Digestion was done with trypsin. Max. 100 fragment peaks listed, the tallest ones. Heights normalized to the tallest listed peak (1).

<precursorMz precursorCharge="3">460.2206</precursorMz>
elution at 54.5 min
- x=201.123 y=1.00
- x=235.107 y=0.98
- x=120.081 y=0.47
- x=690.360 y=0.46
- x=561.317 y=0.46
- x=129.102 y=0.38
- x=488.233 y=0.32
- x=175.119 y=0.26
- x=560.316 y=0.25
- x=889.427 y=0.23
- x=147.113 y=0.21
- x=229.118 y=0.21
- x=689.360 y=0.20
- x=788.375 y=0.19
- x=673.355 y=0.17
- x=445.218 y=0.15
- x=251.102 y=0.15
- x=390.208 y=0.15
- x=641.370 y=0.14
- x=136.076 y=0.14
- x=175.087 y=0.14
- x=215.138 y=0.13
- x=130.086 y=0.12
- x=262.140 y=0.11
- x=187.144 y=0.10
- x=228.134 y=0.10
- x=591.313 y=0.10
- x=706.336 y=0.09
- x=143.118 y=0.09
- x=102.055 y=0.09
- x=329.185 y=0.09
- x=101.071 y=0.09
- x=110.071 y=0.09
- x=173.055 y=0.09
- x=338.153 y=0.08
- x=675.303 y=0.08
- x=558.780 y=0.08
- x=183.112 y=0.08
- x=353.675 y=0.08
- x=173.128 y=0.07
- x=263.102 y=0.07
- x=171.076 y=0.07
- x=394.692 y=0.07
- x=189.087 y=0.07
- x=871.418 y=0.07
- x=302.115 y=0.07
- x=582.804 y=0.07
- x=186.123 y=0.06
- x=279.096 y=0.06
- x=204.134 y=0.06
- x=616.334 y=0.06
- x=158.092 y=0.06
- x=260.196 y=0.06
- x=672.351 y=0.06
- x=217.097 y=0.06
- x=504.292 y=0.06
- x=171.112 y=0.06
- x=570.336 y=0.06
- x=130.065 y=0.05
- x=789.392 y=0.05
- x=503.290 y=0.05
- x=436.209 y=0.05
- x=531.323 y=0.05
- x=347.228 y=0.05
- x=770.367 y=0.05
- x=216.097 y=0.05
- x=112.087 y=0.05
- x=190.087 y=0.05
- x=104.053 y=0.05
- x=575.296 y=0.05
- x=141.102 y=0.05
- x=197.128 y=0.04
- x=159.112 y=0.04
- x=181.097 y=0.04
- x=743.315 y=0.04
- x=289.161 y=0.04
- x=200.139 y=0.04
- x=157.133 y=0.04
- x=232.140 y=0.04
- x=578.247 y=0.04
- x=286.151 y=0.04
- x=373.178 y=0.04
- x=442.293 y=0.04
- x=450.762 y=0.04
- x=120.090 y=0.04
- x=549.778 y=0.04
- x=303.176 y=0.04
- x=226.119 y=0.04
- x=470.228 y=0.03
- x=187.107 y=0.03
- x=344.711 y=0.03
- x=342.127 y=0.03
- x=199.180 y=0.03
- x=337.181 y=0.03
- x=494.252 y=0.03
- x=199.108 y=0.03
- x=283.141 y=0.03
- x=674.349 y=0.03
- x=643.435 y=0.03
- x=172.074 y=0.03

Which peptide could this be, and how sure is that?
DFGGITN[Deamidated]GKPEDK - high

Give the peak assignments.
[(102.055, "imm. E"), (120.081, "imm. F"), (129.102, "y1-H2O"), (130.086, "y1-NH3"), (147.113, "y1"), (228.134, "int. GGI"), (235.107, "a2"), (262.140, "y2"), (263.102, "b2"), (302.115, "b3-H2O"), (329.185, "int. GGIT"), (337.181, "y6++"), (342.127, "int. PED"), (373.178, "y3-H2O"), (394.692, "y7++"), (436.209, "y8-H2O++"), (445.218, "y8++"), (470.228, "y4-H2O"), (488.233, "y4"), (549.778, "y11-H2O++"), (558.780, "y11++"), (616.334, "y5"), (673.355, "y6"), (770.367, "y7-H2O"), (788.375, "y7"), (871.418, "y8-H2O"), (889.427, "y8")]

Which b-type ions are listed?
b2.